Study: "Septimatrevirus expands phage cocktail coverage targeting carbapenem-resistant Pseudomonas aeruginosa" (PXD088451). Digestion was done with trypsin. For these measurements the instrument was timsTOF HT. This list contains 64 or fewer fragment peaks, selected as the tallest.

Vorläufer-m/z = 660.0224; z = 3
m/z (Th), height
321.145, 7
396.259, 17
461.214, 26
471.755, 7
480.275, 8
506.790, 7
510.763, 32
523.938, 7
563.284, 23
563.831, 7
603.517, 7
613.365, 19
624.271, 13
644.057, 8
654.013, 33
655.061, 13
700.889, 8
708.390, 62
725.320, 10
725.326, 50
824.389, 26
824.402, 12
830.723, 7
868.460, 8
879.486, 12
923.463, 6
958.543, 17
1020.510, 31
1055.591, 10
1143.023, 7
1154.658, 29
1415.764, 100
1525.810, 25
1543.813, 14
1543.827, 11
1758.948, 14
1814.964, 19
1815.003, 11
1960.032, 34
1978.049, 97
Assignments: y4+ (461.21) | y5+ (624.27) | y6+ (725.32) | y7+ (824.39) | y8+ (923.46) | y9+ (1020.51) | y9++ (510.76) | y12+ (1415.76) | y12++ (708.39) | y13+ (1543.83) | y15++ (879.49) | y16+ (1814.96) | b5+ (563.28) | b8+ (958.54) | b9+ (1055.59) | b10+ (1154.66) | y13-H2O+ (1525.81) | precursor-H2O+++ (654.01) | precursor+ (1978.05) | int. PK[+57.0215]L (396.26)
Call: YGTLQPK[+57.0215]LPVVTYNDGR
Assignment confidence: 0.70
Measured neutral mass: 1977.045 Da